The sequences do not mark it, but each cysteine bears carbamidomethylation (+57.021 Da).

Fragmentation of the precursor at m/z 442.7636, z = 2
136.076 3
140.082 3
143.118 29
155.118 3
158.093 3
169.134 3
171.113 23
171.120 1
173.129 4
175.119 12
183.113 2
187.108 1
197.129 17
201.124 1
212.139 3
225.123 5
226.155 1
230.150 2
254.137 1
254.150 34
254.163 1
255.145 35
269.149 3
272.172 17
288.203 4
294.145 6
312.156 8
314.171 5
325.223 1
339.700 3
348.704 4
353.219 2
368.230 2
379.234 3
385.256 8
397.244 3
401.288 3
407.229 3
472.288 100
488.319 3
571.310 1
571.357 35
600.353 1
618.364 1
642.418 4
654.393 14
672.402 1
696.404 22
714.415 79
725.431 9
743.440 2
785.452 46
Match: AVPDTIIR
Chance of being right: 80%
Measured neutral mass: 883.513 Da
Assigned peaks: 143.118 [a2], 158.093 [y1-NH3], 171.113 [b2], 175.119 [y1], 288.203 [y2], 312.156 [VPD internal], 348.704 [y6-H2O 2+], 401.288 [y3], 696.404 [y6-H2O], 714.415 [y6]

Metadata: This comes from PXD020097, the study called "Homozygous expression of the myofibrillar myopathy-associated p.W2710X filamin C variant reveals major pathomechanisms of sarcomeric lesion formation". Source species: Mus musculus. Experimental condition: material: soleus muscle fiber sarcoplasm, laser-microdissected; extract: tryptic digest. Digestion protease: trypsin. The mass spectrometer used for acquisition was Q Exactive.